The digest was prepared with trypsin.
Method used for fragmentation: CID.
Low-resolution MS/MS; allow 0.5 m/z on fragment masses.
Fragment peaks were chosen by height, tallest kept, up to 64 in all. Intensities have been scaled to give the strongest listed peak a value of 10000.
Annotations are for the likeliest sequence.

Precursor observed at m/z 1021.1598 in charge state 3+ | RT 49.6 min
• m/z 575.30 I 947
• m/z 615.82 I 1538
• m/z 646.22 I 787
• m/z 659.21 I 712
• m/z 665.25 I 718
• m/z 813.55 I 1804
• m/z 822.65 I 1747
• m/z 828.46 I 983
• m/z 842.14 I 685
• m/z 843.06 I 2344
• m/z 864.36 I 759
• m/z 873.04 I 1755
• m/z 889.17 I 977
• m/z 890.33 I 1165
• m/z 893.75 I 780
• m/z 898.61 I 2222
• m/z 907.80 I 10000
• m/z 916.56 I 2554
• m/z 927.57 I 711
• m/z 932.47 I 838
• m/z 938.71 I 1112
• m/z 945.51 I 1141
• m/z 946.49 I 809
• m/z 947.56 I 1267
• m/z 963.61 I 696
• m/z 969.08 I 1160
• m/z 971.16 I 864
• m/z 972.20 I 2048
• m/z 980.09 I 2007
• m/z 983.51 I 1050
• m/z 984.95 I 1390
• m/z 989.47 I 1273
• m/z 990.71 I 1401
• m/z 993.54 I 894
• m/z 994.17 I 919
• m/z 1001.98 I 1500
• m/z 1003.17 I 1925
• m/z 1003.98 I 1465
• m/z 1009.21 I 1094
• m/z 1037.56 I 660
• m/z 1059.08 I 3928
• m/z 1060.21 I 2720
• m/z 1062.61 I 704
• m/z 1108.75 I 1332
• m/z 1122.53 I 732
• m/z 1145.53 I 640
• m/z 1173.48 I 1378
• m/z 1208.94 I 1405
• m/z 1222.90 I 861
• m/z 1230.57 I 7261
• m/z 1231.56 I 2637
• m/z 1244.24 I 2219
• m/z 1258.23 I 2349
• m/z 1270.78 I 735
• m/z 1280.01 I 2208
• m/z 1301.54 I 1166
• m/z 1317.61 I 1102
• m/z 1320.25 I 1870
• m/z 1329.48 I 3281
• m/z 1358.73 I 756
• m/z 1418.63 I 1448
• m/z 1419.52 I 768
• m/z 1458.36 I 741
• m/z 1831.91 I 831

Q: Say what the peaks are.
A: 575.30 -> y5; 646.22 -> y6; 947.56 -> y9; 1062.61 -> y10; 1230.57 -> y12; 615.82 -> y12 2+; 1317.61 -> y13; 659.21 -> y13 2+; 1418.63 -> y14; 1059.08 -> y20 2+; 1108.75 -> y21 2+; 1222.90 -> y23 2+; 1258.23 -> y24 2+; 945.51 -> b10; 822.65 -> b16 2+; 873.04 -> b17 2+; 1831.91 -> b18; 916.56 -> b18 2+; 1122.53 -> b22 2+; 1173.48 -> b23 2+; 1208.94 -> b24 2+; 1244.24 -> b25 2+; 1280.01 -> b26 2+; 1329.48 -> b27 2+; 1458.36 -> b29 2+; 828.46 -> b9-H2O; 927.57 -> b10-H2O; 813.55 -> b16-H2O 2+; 1320.25 -> b27-H2O 2+; 907.80 -> b18-H2O 2+ or b18-NH3 2+; 1231.56 -> y12 M+1; 1419.52 -> y14 M+1

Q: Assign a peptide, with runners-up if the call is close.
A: SATSTVAEVVPQKDTETSPADETAAAVEEK, probability 99%